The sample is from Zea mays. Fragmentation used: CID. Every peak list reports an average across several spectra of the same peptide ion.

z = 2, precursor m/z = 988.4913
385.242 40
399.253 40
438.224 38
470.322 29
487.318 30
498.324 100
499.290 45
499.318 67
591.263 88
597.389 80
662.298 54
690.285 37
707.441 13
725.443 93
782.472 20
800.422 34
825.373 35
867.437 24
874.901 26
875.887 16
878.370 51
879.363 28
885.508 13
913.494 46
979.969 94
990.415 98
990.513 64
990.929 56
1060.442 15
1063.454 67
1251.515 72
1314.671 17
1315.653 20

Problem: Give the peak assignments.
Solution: 591.263 = y5; 662.298 = y6 +A; 878.370 = y8 +SE; 1063.454 = y10 +NA; 1251.515 = y12 +GM; 690.285 = y13^2 +Q; 399.253 = b4; 498.324 = b5 +V; 597.389 = b6 +V; 725.443 = b7 +Q; 782.472 = b8 +G; 913.494 = b9 +M; 1314.671 = b13; 707.441 = b7-18; 470.322 = a5; 885.508 = a9; 979.969 = parent-17^2; 385.242 = LTAV internal; 879.363 = y8 iso1; 1315.653 = b13 iso1

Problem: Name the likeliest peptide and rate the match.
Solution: ILTAVVQGMNASEAN(deam)SDVR (prob. 99%)

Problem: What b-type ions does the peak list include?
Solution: b4, b5, b6, b7, b8, b9 and b13.